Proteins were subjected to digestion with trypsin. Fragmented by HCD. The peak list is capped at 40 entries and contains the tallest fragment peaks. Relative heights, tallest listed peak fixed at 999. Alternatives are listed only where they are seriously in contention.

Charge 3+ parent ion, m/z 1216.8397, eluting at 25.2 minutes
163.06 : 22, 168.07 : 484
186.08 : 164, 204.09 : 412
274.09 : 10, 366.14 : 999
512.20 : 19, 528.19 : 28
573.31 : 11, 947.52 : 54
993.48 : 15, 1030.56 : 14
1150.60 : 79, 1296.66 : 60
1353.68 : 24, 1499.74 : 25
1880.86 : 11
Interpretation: no confident match
Neutral mass: 3647.497 Da